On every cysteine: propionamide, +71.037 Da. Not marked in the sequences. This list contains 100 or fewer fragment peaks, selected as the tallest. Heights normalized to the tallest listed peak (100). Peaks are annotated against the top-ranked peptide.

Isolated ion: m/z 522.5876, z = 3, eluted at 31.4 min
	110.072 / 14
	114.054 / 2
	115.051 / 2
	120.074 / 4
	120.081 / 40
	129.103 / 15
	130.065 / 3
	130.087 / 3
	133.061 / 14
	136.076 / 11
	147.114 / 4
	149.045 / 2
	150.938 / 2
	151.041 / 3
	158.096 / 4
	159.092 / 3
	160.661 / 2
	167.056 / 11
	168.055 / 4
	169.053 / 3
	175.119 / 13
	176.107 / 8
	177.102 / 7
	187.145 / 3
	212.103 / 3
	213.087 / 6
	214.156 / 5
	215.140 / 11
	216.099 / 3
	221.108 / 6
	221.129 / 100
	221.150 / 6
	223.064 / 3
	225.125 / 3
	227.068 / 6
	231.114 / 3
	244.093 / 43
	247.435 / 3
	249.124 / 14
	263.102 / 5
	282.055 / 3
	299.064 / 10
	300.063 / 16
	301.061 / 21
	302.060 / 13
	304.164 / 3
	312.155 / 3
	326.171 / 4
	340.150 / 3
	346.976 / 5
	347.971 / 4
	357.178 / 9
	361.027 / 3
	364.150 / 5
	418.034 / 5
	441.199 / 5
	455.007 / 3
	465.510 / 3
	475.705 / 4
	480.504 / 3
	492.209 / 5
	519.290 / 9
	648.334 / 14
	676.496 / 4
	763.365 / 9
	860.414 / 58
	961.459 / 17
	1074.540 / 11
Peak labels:
221.13 → a_2
860.41 → y_7
244.09 → internal DQ
120.08 → imm(F)
961.46 → y_8
648.33 → y_5
249.12 → b_2
175.12 → y_1
1074.54 → y_9
215.14 → internal LT
763.37 → y_6
519.29 → y_4
357.18 → internal DQL
213.09 → internal PD
364.15 → b_3
263.10 → internal FD
492.21 → b_4
216.10 → internal DQ-CO
187.15 → internal LT-CO
304.16 → y_2
231.11 → b_2-H2O
Top candidate: TFDQLTPDESKER (0.99)
Monoisotopic mass: 1564.7369 Da | Precursor error: +2.6 ppm | Bond coverage: 10 of 12 | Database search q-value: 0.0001 | Protein's organism: Homo sapiens

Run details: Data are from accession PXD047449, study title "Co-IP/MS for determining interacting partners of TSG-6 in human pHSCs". The sample material stems from Homo sapiens. The peptides come from proteins digested with trypsin. Mass spectrometer Orbitrap Fusion, fragmentation HCD.